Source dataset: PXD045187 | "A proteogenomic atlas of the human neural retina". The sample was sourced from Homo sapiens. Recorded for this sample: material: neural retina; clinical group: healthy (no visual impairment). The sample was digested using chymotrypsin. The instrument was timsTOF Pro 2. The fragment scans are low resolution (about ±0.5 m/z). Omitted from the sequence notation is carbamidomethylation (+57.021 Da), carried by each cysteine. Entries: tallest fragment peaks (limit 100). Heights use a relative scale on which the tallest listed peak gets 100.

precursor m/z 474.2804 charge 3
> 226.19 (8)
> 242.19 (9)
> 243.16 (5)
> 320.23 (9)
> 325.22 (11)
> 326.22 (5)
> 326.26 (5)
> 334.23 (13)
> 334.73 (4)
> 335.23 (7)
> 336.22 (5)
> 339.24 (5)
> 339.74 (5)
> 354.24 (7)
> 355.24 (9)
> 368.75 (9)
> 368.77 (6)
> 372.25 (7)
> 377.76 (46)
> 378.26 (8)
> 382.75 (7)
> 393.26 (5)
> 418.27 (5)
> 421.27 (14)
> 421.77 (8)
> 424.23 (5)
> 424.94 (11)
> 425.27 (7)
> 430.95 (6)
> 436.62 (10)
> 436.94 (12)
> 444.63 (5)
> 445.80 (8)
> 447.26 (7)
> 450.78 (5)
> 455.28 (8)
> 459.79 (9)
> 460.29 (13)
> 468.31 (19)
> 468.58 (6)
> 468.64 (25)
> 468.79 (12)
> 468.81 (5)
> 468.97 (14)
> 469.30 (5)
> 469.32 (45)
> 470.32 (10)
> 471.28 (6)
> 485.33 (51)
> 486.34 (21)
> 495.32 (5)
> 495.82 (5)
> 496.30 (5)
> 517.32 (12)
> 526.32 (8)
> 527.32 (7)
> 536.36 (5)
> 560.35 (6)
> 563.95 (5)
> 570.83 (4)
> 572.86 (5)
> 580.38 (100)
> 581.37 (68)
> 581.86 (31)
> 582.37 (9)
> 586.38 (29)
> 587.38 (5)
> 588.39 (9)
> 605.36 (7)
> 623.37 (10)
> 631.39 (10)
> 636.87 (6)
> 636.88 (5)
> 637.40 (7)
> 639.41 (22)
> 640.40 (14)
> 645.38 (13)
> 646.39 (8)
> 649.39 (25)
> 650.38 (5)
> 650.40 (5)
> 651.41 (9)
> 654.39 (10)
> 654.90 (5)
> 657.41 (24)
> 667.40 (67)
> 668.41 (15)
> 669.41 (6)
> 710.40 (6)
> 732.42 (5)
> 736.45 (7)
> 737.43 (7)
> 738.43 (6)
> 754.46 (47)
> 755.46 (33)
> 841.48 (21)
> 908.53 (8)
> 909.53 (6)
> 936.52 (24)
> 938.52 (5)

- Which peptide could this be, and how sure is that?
  RTPPKSPATPKQL
Probability: 99%

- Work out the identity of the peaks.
  485.33 y_4; 586.38 y_5; 657.41 y_6; 754.46 y_7; 377.76 y_7^2; 841.48 y_8; 421.27 y_8^2; 355.24 b_3; 580.38 b_5; 667.40 b_6; 334.23 b_6^2; 418.27 b_8^2; 936.52 b_9; 468.97 b_9^2; 517.32 b_10^2; 645.38 b_12^2; 242.19 y_2-H2O; 649.39 b_6-H2O; 325.22 b_6-H2O^2; 459.79 b_9-H2O^2; 639.41 y_6-H2O or a_6; 486.34 y_4 isotope; 587.38 y_5 isotope; 668.41 b_6 isotope

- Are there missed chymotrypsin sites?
  No missed sites.

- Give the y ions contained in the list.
  y4, y5, y6, y7 and y8.